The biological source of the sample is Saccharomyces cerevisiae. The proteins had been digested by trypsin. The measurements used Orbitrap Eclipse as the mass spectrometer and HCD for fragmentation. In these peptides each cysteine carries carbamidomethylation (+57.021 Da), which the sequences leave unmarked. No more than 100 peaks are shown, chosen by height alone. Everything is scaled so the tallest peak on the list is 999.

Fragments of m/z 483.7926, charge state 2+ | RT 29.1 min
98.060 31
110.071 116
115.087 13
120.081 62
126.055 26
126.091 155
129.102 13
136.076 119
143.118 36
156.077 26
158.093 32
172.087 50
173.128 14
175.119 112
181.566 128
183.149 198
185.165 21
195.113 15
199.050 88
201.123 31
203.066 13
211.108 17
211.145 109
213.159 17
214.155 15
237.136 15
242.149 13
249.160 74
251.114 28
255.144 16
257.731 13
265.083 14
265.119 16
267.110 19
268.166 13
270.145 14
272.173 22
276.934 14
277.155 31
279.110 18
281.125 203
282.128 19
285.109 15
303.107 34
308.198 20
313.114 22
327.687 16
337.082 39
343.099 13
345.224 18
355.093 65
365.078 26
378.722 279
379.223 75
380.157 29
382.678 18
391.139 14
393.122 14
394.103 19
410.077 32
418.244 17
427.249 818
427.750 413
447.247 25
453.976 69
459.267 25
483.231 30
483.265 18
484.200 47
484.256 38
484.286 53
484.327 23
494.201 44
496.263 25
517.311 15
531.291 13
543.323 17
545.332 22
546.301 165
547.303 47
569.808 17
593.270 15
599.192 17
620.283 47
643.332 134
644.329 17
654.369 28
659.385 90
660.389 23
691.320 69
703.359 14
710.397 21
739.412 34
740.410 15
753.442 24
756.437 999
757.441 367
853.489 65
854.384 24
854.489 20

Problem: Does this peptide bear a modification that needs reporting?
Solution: Yes. On the peptide: acetylation on K6.

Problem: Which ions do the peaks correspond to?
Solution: 756.44 (y6); 427.25 (y7^2); 427.75 (y7^2 isotope); 757.44 (y6 isotope); 378.72 (y6^2); 183.15 (a2); 546.30 (y4); 126.09 (Imm-K(ac)-17); 175.12 (y1); 211.15 (b2); 659.39 (y5); 379.22 (y6^2 isotope); 853.49 (y7); 547.30 (y4 isotope); 143.12 (Imm-K(ac)); 739.41 (y6-17); 158.09 (y1-17); 201.12 (int(IS)); 459.27 (y3); 660.39 (y5 isotope); 308.20 (b3); 854.49 (y7 isotope); 418.24 (y7-18^2); 740.41 (y6-17 isotope); 195.11 (int(PP)); 173.13 (int(IS-28))

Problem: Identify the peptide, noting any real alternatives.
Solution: IPPISK(+42.01)NR
How sure: 99%

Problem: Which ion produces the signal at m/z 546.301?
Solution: The ion at m/z 546.301 is y4, corresponding to the last 4 residues (SKNR), charge 1+.

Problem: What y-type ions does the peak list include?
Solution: y1, y3, y4, y5, y6 and y7.